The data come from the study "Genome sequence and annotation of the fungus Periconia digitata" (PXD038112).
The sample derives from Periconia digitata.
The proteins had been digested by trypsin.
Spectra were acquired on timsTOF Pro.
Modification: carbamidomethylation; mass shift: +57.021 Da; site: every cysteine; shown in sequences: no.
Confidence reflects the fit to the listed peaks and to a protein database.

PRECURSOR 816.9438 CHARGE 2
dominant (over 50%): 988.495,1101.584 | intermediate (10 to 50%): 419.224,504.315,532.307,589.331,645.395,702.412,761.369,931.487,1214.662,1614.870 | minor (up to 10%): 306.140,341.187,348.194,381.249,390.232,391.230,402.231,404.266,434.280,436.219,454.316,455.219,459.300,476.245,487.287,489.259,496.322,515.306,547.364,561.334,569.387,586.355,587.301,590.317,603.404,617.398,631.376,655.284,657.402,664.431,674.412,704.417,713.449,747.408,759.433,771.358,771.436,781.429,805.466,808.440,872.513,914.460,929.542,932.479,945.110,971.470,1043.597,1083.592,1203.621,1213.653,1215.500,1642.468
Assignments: b3 = 306.140, int(YLL) = 390.232, a4 = 391.230, y4 = 402.231, b4 = 419.224, y5 = 489.259, a5 = 504.315, b5 = 532.307, y6 = 590.317, a6 = 617.398, b6 = 645.395, b7 = 702.412, y8 = 761.369, y16(2+) = 781.429, precursor-17(2+) = 808.440, b9 = 872.513, y10-17 = 914.460, b10 = 929.542, y10 = 931.487, y11-17 = 971.470, y11 = 988.495, b11 = 1043.597, y12-18 = 1083.592, y12 = 1101.584, b13-18 = 1213.653, y13 = 1214.662
Assignment: AAYLLLGLGGNTSPSAK
Certainty: fairly high
Modified residues: none | Matched intensity: 73% | Bonds covered: 11 of 16 | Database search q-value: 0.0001 | Protein: 60S acidic ribosomal protein P2 (PDIGIT_LOCUS2329, A0A9W4U5P8) | Position in protein: 5-21 | Species: Periconia digitata | Order not fixed by the main ion series: A2-Y3, L8-G9, P14-K17